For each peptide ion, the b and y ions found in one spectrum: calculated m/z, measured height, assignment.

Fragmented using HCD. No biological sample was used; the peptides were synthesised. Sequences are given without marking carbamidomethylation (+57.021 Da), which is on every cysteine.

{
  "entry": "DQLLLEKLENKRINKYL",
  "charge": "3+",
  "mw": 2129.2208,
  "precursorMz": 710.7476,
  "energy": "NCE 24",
  "mz": [132.10,244.09,295.17,357.18,470.26,524.82,645.88,709.93,774.45,830.99,887.53,918.54,944.07],
  "intensity": [8,100,31,54,23,8,15,15,38,85,85,38,77],
  "ion": ["y1","b2","y2","b3","b4","y8++","y10++","y11++","y12++","y13++","y14++","b15++","y15++"]
}

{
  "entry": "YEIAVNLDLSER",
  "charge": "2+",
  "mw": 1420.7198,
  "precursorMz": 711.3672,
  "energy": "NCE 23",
  "mz": [175.12,293.11,391.19,406.20,473.25,477.23,504.28,565.31,576.30,619.30,629.84,690.35,732.39,803.43,846.43,918.46,945.50,1016.54,1031.54,1129.62,1258.66],
  "intensity": [7,90,12,32,3,32,12,31,30,33,3,4,25,3,100,3,68,88,4,59,4],
  "ion": ["y1","b2","y3","b3","y8++","b4","y4","y10++","b5","y5","y11++","b6","y6","b7","y7","b8","y8","y9","b9","y10","y11"]
}

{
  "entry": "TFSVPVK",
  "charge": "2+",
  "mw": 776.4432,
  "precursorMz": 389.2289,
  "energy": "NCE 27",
  "mz": [147.11,246.18,249.12,336.16,338.71,343.23,442.30,529.33,676.40],
  "intensity": [14,3,15,2,3,100,7,68,13],
  "ion": ["y1","y2","b2","b3","y6++","y3","y4","y5","y6"]
}

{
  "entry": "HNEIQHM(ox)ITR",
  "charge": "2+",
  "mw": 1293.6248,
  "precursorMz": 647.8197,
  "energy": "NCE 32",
  "mz": [175.12,252.11,276.17,381.15,494.24,536.29,579.29,622.29,673.35,759.35,801.40,914.49,1043.53,1157.57],
  "intensity": [15,100,14,33,27,11,52,19,21,19,34,29,35,38],
  "ion": ["y1","b2","y2","b3","b4","y4","y9++","b5","y5","b6","y6","y7","y8","y9"]
}

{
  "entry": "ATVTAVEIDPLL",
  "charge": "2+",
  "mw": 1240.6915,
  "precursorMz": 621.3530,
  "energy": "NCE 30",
  "mz": [132.10,173.09,245.19,272.16,342.24,373.21,444.25,457.27,543.31,672.36,699.39,785.44,900.47],
  "intensity": [49,17,25,16,100,22,36,29,22,19,9,14,23],
  "ion": ["y1","b2","y2","b3","y3","b4","b5","y4","b6","b7","y6","b8","b9"]
}

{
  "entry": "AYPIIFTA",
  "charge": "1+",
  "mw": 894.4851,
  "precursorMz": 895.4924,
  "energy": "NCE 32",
  "mz": [191.10,235.11,332.16,338.17,445.24,451.26,558.33,661.39,705.40,806.44],
  "intensity": [16,36,100,7,59,4,25,28,12,2],
  "ion": ["y2","b2","b3","y3","b4","y4","b5","y6","b6","b7"]
}

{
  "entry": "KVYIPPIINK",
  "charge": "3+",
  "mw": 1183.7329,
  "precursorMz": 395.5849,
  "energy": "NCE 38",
  "mz": [147.11,228.17,261.16,292.69,341.22,374.24,391.23,487.32,504.32,584.38,601.37,681.43],
  "intensity": [43,10,100,9,9,59,36,17,77,44,10,10],
  "ion": ["y1","b2","y2","y5++","y6++","y3","b3","y4","b4","y5","b5","y6"]
}

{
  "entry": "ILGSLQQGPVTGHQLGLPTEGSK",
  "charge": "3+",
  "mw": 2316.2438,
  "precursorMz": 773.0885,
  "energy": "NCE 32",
  "mz": [147.11,227.18,234.14,284.20,291.17,309.66,371.23,420.21,484.31,521.26,583.81,612.32,618.31,662.85,708.88,731.39,740.43,760.91,788.41,789.42,853.45,901.50,917.48,974.02,993.57,1017.53,1029.56,1046.05,1102.59,1166.62,1223.64,1324.69,1416.76,1520.81,1577.83,1586.86,1705.89],
  "intensity": [8,44,7,15,27,1,16,10,4,6,6,6,100,13,2,9,2,26,37,87,21,29,15,10,2,10,18,46,8,8,14,15,2,6,12,1,2],
  "ion": ["y1","b2","y2","b3","y3","y6++","b4","y4","b5","y5","y11++","y12++","y6","y13++","b14++","y7","b7","y15++","y8","y16++","y17++","y9","y18++","y19++","b10","y20++","y10","y21++","y22++","y11","y12","y13","b14","y15","y16","b16","y17"]
}

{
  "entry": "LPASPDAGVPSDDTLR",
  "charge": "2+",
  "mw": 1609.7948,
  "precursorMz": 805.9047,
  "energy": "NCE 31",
  "mz": [175.12,211.14,282.18,288.20,369.21,389.25,504.28,581.29,619.30,621.80,652.33,665.32,706.34,709.35,749.36,803.39,808.42,902.46,959.48,1030.52,1145.54,1242.60,1329.63,1400.67,1497.72],
  "intensity": [8,27,20,2,37,20,17,4,2,15,3,7,3,2,26,100,7,7,23,23,8,59,13,15,2],
  "ion": ["y1","b2","b3","y2","b4","y3","y4","b6","y5","y12++","b7","y13++","y6","b8","y15++","y7","b9","y8","y9","y10","y11","y12","y13","y14","y15"]
}

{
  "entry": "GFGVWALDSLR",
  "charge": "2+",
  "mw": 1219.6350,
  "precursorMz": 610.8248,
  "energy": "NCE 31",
  "mz": [175.12,205.10,262.12,288.20,361.19,375.24,430.73,490.26,547.27,603.35,618.30,674.38,860.46,959.53,1016.55],
  "intensity": [6,13,39,2,9,12,4,12,5,23,2,43,100,3,15],
  "ion": ["y1","b2","b3","y2","b4","y3","y7++","y4","b5","y5","b6","y6","y7","y8","y9"]
}

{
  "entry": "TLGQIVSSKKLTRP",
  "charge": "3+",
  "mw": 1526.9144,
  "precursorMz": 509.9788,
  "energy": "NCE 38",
  "mz": [116.07,215.14,272.17,307.70,371.75,373.22,400.22,415.27,458.78,486.30,508.32,513.30,564.86,614.40,628.89,657.40,713.94,742.49,829.53,916.56,1015.63,1128.71],
  "intensity": [3,35,6,2,3,11,2,6,29,24,42,2,34,30,6,100,8,12,23,75,44,14],
  "ion": ["y1","b2","y2","y5++","y6++","y3","b4","y7++","y8++","y4","y9++","b5","y10++","y5","y11++","y12++","y13++","y6","y7","y8","y9","y10"]
}

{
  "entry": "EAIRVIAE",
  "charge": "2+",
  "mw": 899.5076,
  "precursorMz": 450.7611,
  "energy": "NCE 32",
  "mz": [148.06,201.09,219.10,470.27,569.34,587.35,682.42,700.44,753.46,771.47],
  "intensity": [100,14,54,19,26,16,25,28,15,11],
  "ion": ["y1","b2","y2","b4","b5","y5","b6","y6","b7","y7"]
}

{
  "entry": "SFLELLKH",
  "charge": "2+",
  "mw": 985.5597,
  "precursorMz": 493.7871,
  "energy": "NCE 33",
  "mz": [156.08,235.11,284.17,348.19,376.74,397.26,450.27,477.23,510.34,590.32,639.38,752.47],
  "intensity": [92,100,43,20,29,23,16,12,45,4,59,78],
  "ion": ["y1","b2","y2","b3","y6++","y3","y7++","b4","y4","b5","y5","y6"]
}

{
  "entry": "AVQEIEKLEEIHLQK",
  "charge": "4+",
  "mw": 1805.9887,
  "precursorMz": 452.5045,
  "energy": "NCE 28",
  "mz": [147.11,171.11,263.16,275.17,319.70,388.26,448.75,460.60,503.62,505.29,525.31,541.30,546.30,569.33,579.32,633.86,638.40,690.40,754.92,767.44,818.95,896.48,1009.57],
  "intensity": [11,37,7,4,15,11,4,7,11,11,19,100,48,15,19,15,7,30,30,7,7,7,4],
  "ion": ["y1","b2","y4++","y2","y5++","y3","y7++","y11+++","y12+++","y8++","y4","b5","y13+++","y9++","y14+++","y10++","y5","y11++","y12++","y6","y13++","y7","y8"]
}